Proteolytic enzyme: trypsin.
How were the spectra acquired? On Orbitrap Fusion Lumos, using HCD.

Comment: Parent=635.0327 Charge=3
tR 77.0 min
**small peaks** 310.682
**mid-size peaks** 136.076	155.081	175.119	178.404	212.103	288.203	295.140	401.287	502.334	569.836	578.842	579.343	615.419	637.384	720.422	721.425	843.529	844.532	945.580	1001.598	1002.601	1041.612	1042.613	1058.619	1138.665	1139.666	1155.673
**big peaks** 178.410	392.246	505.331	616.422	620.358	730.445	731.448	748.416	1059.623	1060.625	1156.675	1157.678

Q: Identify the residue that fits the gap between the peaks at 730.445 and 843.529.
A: Taking the difference yields 113.084, in agreement with leucine or isoleucine (L/I), residue mass 113.084.

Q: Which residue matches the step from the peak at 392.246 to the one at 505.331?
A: Here the gap is 113.085, a match for leucine or isoleucine (L/I) with its residue mass of 113.084.

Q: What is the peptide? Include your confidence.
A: (tmtpro)-SLDQPGGTLDLTLIR 0.99

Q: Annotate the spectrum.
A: 155.081 is PG internal; 175.119 is y1; 212.103 is PGG internal; 288.203 is y2; 392.246 is b1; 401.287 is y3; 502.334 is y4; 505.331 is b2; 615.419 is y5; 620.358 is b3; 720.422 is a4; 730.445 is y6; 748.416 is b4; 843.529 is y7; 1001.598 is y9; 1058.619 is y10; 1155.673 is y11

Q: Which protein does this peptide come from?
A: Transcription intermediary factor 1-beta (TRIM28, Q13263), residues 730 to 744.

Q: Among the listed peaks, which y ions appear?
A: y1, y2, y3, y4, y5, y6, y7, y9, y10 and y11.